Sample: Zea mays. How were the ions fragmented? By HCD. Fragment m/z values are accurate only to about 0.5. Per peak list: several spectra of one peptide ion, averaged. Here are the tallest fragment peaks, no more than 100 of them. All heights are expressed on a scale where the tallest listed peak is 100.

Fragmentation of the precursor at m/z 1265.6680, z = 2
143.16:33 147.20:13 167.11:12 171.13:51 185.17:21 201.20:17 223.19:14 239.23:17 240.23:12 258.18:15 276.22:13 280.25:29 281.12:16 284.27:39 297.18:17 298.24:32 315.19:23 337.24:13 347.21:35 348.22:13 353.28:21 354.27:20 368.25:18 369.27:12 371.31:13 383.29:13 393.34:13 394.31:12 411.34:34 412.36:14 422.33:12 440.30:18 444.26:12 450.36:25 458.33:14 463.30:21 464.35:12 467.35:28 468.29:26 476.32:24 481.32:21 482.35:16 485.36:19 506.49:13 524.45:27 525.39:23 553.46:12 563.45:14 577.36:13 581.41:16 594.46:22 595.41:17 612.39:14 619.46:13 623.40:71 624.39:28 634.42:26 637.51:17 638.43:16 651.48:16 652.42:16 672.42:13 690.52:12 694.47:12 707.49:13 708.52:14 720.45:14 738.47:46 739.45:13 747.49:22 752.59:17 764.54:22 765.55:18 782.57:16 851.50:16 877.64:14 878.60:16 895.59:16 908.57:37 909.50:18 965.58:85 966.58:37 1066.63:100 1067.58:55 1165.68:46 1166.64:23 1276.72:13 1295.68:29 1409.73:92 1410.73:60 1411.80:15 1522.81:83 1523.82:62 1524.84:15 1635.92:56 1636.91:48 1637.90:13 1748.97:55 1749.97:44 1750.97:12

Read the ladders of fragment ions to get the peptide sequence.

Converting the precursor at m/z 1265.6680 (2+) to neutral mass gives 2529.321 Da.

The y series is read from the C-terminus and starts from water plus a proton (19.018):
y1 147.20: +128.18 = K/Q
y2 276.22: +129.02 = E
y3 347.21: +70.99 = A
y4 476.32: +129.11 = E
y5 623.40: +147.08 = F
y6 738.47: +115.07 = D
y7 851.50: +113.03 = L/I
y8 908.57: +57.07 = G
y9 965.58: +57.01 = G
y10 1066.63: +101.05 = T
y11 1165.68: +99.05 = V
y13 1409.73: +244.05 = a gap that fits D + E, or F + P, or L/I + M, or M(+15.99) + P (order open)
y14 1522.81: +113.08 = L/I
y15 1635.92: +113.11 = L/I
y16 1748.97: +113.05 = L/I
Intact peptide (MH+) less the final y ion: 781.36 = a gap that this step does not resolve

b-ion series, N-terminus onward, starting at 1.007 (a proton):
b2 171.13: +170.12 = a gap that fits A + V, or G + L/I (order open)
b3 284.27: +113.14 = L/I
b4 371.31: +87.04 = S
b5 485.36: +114.05 = N
b? 782.57: +297.21 = a gap that this step does not resolve
b? 895.59: +113.02 = L/I

These singly charged ions give only part of the sequence: [170.12 Da]LSN[297.21 Da]LLL[244.05 Da]VTGGLDFEAE(K/Q). L is written for L/I.

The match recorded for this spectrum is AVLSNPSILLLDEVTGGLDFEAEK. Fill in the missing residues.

AV weighs 170.106, for the gap of 170.12.
PSI weighs 297.169, for the gap of 297.21.
DE weighs 244.070, for the gap of 244.05.
The whole peptide comes to 2529.321 Da, against 2529.321 measured.

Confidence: 99%
Labelled peaks:
143.16: a2
147.20: y1
171.13: b2
276.22: y2
284.27: b3
347.21: y3
353.28: b4-H2O
371.31: b4
458.33: y4-H2O
467.35: b5-H2O
476.32: y4
485.36: b5
623.40: y5
624.39: y5 13C
651.48: b7-H2O
652.42: b7-NH3
720.45: y6-H2O
738.47: y6
739.45: y6 13C
764.54: b8-H2O
782.57: b8
851.50: y7
877.64: b9-H2O
878.60: b9-NH3
895.59: b9
908.57: y8
909.50: y8 13C
965.58: y9
966.58: y9 13C
1066.63: y10
1067.58: y10 13C
1165.68: y11
1166.64: y11 13C
1276.72: y12-H2O
1409.73: y13
1410.73: y13 13C
1522.81: y14
1523.82: y14 13C
1635.92: y15
1636.91: y15 13C
1748.97: y16
1749.97: y16 13C